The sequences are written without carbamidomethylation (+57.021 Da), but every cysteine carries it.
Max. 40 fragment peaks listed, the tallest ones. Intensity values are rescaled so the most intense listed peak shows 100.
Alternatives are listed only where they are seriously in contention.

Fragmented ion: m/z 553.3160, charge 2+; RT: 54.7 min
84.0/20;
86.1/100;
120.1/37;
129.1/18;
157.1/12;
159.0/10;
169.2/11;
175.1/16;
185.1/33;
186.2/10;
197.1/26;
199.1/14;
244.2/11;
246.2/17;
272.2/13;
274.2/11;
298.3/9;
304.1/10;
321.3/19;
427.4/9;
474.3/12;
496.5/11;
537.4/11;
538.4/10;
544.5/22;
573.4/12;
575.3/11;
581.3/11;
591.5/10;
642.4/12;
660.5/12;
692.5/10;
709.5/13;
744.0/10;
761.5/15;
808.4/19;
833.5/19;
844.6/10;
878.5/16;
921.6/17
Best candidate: LAIVQFSAEK (99%)
Mods: none
Elemental formula: C51H84N12O15
Calculated mass: 1104.6179 Da
Error: -0.4 ppm
Share of listed intensity explained: 29%
Bond coverage: 4 of 9
Neutral mass: 1104.617 Da
Residues whose order the peaks leave open: L1-A2, F6-K10
Annotated peaks:
immonium F: 120.1
y1-18: 129.1
a2: 157.1
b2: 185.1
b3: 298.3
precursor-18^2: 544.5
y5: 581.3
y6: 709.5
y7: 808.4
y8: 921.6

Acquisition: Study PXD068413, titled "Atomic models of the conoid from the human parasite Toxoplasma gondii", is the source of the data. The sample was prepared from Toxoplasma gondii. Enzyme: trypsin. Acquired on Orbitrap Eclipse. Fragments were measured at unit resolution, so match them within 0.5 m/z.